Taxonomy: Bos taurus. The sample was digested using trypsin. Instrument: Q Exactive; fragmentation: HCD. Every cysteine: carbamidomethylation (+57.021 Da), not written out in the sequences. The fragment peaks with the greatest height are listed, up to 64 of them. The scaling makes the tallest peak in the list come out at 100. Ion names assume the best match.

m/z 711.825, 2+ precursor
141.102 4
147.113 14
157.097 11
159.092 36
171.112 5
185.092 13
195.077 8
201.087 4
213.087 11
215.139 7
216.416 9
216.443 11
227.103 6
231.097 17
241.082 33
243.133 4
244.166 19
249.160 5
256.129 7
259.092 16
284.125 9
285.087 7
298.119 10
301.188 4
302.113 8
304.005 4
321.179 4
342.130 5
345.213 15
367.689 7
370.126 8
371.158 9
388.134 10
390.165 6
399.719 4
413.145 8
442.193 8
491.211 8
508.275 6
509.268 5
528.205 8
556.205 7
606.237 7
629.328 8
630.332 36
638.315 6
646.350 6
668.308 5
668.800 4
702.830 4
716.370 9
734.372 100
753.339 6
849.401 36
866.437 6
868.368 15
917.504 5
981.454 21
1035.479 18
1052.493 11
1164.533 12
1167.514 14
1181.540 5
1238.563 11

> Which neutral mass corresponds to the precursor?
1421.635 Da [(m/z − 1.00728) × 2].

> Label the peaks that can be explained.
147.113 is y1 +K; 509.268 is y4 +NTF; 638.315 is y5 +E; 753.339 is y6 +D; 868.368 is y7 +D; 981.454 is y8 +L; 1052.493 is y9 +A; 1167.514 is y10 +D; 1238.563 is y11 +A; 668.308 is y12 2+ +P; 185.092 is b2 +SP; 256.129 is b3 +A; 371.158 is b4 +D; 442.193 is b5 +A; 157.097 is a2; 284.125 is internal PAD

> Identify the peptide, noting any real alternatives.
#1 SPADALDDENTFK	99%
Likely interfering peptide: EEEWDPEYTPK [z=2] - 244.166 is y2; 259.092 is b2; 345.213 is y3; 388.134 is b3; 508.275 is y4; 734.372 is y6; 849.401 is y7; 1035.479 is y8